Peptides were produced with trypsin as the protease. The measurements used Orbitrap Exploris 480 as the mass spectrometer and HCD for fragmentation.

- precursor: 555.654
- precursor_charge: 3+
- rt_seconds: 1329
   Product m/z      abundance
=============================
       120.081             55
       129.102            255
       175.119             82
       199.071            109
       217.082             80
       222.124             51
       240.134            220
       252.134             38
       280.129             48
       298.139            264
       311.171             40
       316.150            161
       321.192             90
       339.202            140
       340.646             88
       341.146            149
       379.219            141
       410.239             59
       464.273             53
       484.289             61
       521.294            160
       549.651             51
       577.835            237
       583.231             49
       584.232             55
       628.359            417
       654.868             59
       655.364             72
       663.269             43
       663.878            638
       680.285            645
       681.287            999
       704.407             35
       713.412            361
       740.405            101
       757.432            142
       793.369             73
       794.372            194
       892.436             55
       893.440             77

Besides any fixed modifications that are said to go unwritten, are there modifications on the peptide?
Yes, the peptide has cyclisation to pyroglutamate on the N-terminus.

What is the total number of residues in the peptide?
15 amino acid residues.

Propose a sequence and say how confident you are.
- [-17.0265]-QKVATLNGIPVETRR, probability 0.99

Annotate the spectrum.
663.88: y12 2+
628.36: y11 2+
713.41: y13 2+
577.84: y10 2+
240.13: b2
521.29: y9 2+
757.43: y6
379.22: y6 2+
339.20: b3
740.41: y6-NH3
321.19: b3-H2O
175.12: y1
655.36: y12-NH3 2+
654.87: y12-H2O 2+
410.24: b4
464.27: y8 2+
222.12: b2-H2O
549.65: prec-H2O 3+
704.41: y13-H2O 2+
Probably co-isolated: ESVLPSSCMR, charge 2, m/z 554.76; its peaks: b2 217.08, b3 316.15, y5 583.23, y6 680.29, y7 793.37, y8 892.44